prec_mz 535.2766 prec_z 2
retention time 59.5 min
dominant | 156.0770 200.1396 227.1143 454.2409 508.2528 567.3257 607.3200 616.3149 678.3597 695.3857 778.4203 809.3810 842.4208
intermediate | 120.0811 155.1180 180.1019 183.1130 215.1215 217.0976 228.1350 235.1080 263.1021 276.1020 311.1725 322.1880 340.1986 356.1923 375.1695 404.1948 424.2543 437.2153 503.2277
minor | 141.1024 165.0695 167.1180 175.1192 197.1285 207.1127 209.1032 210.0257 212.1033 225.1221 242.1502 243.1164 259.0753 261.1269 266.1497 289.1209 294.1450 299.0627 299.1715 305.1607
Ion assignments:
* 156.0770 = y1+
* 227.1143 = y2+
* 340.1986 = y3+
* 454.2409 = y4+
* 567.3257 = y5+
* 695.3857 = y6+
* 842.4208 = y7+
* 228.1350 = b2+
* 375.1695 = b3+
* 503.2277 = b4+
* 616.3149 = b5+
* 209.1032 = y2-H2O+
* 322.1880 = y3-H2O+
* 437.2153 = y4-NH3+
* 678.3597 = y6-NH3+
* 778.4203 = y7-CH4SO+
* 311.1725 = b3-CH4SO+
* 200.1396 = a2+
* 242.1502 = int QL
* 261.1269 = int LM[+15.9949]
* 276.1020 = int M[+15.9949]Q
* 299.1715 = int NLA
* 356.1923 = int QLN
Top hit: NLM[+15.9949]QLNLAH
Chance of being right: 0.99
Competing matches: none in contention
Formula: C45H76N14O14S; Mass error: +0.0 ppm; Bond coverage: 7 of 8; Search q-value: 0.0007; Precursor neutral mass: 1068.539 Da

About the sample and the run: The material is from Homo sapiens. The study asks whether the tumor extracellular matrix directly educates tumor-associated macrophage phenotypes in ovarian cancer omental metastasis. Patient metastatic tissues were decellularized, and their ECM composition was profiled by ECM-focused proteomics; these profiles were grouped into ECM composition groups and related to disease score and immune cell counts. Monocytes were then cultured on the decellularized tissues. Sample conditions: clinical group: ovarian cancer metastasis; extract: ECM enrichment, urea solubilization, trypsin digest. Peptides were produced with trypsin as the protease. Data acquired on Q Exactive.